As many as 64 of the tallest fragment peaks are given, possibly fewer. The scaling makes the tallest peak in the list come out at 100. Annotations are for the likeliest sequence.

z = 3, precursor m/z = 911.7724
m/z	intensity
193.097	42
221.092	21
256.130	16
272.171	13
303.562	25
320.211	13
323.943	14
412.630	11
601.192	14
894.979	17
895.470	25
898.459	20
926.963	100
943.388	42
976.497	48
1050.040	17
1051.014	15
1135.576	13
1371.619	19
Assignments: 943.39 = y7, 1371.62 = y11, 898.46 = y15 2+, 926.96 = y16 2+, 976.50 = y17 2+, 1050.04 = y18 2+, 1135.58 = y20 2+, 221.09 = b2, 193.10 = a2, 256.13 = internal GPT
ID: GYENGNFVGPTIISNVKPNM[Oxidation]TC[Propionamide]YK - strong, 90%
Modified residues: oxidation on M20 and propionamide on C22 | Formula: C120H185N31O38S2 | Calculated mass: 2732.2938 Da | Precursor error: +0.6 ppm | Matched intensity: 70% | Organism: Bos taurus | Neutral mass: 2732.295 Da

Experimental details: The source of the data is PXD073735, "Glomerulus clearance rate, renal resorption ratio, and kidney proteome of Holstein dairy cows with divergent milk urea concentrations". Species of origin: Bos taurus. Recorded for this sample: strain: German Holstein; material: kidney cortex and medulla; medium: total mixed ration, 15% crude protein. The protein sample was treated with trypsin for digestion. These spectra were measured on Q Exactive HF.